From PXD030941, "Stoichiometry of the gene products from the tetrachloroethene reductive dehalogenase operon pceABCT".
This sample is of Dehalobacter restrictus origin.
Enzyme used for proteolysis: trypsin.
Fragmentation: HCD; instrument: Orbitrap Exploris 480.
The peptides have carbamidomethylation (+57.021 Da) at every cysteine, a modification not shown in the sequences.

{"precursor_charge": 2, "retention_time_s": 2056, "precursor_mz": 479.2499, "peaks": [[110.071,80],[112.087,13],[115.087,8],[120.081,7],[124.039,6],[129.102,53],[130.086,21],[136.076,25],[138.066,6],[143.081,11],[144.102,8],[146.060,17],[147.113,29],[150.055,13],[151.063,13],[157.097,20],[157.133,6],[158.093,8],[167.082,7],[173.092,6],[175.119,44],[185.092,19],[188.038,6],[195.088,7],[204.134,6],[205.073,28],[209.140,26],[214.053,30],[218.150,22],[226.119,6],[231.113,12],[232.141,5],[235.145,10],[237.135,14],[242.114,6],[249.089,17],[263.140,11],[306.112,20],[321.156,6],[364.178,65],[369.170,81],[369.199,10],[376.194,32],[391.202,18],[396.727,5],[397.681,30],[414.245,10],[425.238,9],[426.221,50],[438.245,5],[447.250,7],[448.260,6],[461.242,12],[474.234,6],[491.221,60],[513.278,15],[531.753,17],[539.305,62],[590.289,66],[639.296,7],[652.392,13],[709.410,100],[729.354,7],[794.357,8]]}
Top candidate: TM[Oxidation]GIIGHGR (confidence 99%)
Mods: oxidation on M2
Elemental formula: C39H68N14O12S
Error: -1.0 ppm
Matched intensity: 33%
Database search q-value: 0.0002
Source protein: D-2-hydroxyacid dehydrogenase (GQ588_09420, A0A857DL31)
Protein's organism: Dehalobacter restrictus
Neutral mass: 956.485 Da
Order taken from the database: T1-M2
Explained peaks:
| m/z | ion |
|---|---|
| 110.071 | immonium H |
| 112.087 | immonium R-NH3 |
| 158.093 | y_1-NH3+ |
| 175.119 | y_1+ |
| 185.092 | b_2-CH4SO+ |
| 232.141 | y_2+ |
| 242.114 | b_3-CH4SO+ |
| 249.089 | b_2+ |
| 306.112 | b_3+ |
| 369.199 | y_3+ |
| 426.221 | y_4+ |
| 447.250 | prec-CH4SO++ |
| 539.305 | y_5+ |
| 652.392 | y_6+ |
| 709.410 | y_7+ |